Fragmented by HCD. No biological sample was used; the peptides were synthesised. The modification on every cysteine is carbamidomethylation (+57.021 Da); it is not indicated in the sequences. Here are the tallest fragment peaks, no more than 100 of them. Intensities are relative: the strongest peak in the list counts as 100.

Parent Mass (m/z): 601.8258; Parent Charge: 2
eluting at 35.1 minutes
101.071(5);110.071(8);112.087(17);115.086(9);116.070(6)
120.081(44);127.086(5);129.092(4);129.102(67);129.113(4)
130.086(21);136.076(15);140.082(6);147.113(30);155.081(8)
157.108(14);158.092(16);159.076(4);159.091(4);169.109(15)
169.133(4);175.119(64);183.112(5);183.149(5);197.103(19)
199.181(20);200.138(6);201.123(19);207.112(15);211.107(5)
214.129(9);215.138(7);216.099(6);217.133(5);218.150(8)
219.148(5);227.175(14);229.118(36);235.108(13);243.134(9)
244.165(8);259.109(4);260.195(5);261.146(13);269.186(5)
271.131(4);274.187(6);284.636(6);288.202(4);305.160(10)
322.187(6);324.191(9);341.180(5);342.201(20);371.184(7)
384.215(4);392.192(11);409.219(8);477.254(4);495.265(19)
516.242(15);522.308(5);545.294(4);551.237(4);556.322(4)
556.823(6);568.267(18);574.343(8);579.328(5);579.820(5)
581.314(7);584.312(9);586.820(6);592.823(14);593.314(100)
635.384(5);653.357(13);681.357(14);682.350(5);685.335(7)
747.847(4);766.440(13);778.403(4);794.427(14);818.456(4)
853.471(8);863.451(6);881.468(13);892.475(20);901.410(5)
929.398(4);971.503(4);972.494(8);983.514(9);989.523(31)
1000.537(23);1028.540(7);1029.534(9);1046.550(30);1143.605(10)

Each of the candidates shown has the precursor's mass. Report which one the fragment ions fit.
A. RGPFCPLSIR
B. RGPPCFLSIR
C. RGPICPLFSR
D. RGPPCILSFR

RGPPCILSFR, option D.

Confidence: 99%
Peak labels:
imm. R-NH3	112.09
imm. F	120.08
int. GP-CO	127.09
a1	129.11
int. GP	155.08
y1-H2O	157.11
y1-NH3	158.09
y1	175.12
int. LS-H2O	183.11
b2-NH3	197.10
int. IL-CO	199.18
int. LS	201.12
int. SF-CO	207.11
b2	214.13
int. IL	227.18
int. SF	235.11
b5^2+	284.64
y2-NH3	305.16
y2	322.19
b6^2+	341.18
y3-NH3	392.19
y3	409.22
y8^2+	495.27
y4	522.31
b5-NH3	551.24
b5	568.27
int. PPCIL	581.31
precursor-H2O^2+	592.82
precursor-NH3^2+	593.31
y5	635.38
a6	653.36
b6	681.36
a7	766.44
y6-NH3	778.40
b7	794.43
a8	853.47
b8-H2O	863.45
b8	881.47
y7	892.48
y8-H2O	971.50
y8-NH3	972.49
y8	989.52
a9	1000.54
b9	1028.54
y9-NH3	1029.53
y9	1046.55